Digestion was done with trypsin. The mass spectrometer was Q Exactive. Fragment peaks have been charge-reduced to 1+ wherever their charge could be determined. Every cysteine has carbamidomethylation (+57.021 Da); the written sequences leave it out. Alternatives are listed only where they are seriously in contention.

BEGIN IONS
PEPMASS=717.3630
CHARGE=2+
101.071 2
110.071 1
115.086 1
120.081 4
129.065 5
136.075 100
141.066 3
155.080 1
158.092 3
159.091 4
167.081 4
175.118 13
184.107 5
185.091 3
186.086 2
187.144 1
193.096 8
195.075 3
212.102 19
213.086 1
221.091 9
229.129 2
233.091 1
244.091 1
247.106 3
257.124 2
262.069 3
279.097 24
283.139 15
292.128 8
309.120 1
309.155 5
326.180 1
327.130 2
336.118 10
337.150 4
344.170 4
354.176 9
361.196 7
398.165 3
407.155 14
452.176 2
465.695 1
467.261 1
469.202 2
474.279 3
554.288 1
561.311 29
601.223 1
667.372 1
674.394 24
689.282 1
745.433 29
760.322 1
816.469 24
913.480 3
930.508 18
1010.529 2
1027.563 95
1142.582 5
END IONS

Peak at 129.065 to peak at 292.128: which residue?
It works out to 163.063, which fits tyrosine (Y) (residue mass 163.063).

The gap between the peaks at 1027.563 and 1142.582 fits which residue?
A residue mass of 115.027, that of aspartate (D), matches the observed gap of 115.019.

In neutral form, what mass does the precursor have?
By the relation M = (m/z − 1.00728) × 2, M is 1432.711 Da.

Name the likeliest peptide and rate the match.
* AGYDPNAAISLWR (99%)

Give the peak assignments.
101.071 a2, 129.065 b2, 136.075 immonium Y, 158.092 y1-NH3, 159.091 immonium W, 175.118 y1, 184.107 int PN-CO, 185.091 int DP-CO, 186.086 int NA, 193.096 int GY-CO, 212.102 int PN, 213.086 int DP, 221.091 int GY, 257.124 int NAA, 279.097 int YD, 283.139 int PNA, 292.128 b3, 327.130 int DPN, 336.118 int GYD, 344.170 y2-NH3, 354.176 int PNAA, 361.196 y2, 398.165 int DPNA, 407.155 b4, 467.261 int PNAAI, 474.279 y3, 554.288 int PNAAIS, 561.311 y4, 601.223 b6-NH3, 674.394 y5, 689.282 b7, 745.433 y6, 760.322 b8, 816.469 y7, 913.480 y8-NH3, 930.508 y8, 1010.529 y9-NH3, 1027.563 y9, 1142.582 y10

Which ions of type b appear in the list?
b2, b3, b4, b7 and b8.

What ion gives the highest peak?
m/z 136.075 is immonium Y: the immonium ion of tyrosine.

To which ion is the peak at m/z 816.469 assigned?
The peak at m/z 816.469 is assigned to y7, which represents the last 7 residues (AAISLWR), charge 1+.